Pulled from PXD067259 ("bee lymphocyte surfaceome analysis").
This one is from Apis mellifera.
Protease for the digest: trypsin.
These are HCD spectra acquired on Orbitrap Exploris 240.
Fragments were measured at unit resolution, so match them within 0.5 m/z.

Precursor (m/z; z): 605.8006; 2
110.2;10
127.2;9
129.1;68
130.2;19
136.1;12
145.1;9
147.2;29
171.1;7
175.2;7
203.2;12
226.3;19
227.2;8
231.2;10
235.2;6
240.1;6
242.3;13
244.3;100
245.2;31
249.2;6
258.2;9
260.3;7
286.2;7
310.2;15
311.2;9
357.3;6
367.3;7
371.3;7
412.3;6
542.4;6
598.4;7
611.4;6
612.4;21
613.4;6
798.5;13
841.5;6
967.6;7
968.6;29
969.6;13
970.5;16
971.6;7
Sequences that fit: {"KLDDEGPPDPK": "high, 90%"}
Calculated monoisotopic mass: 1209.5877 Da | Mass error: -0.9 ppm | Matched intensity: 41% | Protein's organism: Apis mellifera | Order not shown by the fragments: K1-L2, D4-D9
Peak annotations: 147.2 y1; 244.3 y2; 242.3 b2; 357.3 b3; 967.6 b9; 129.1 y1-H2O; 226.3 y2-H2O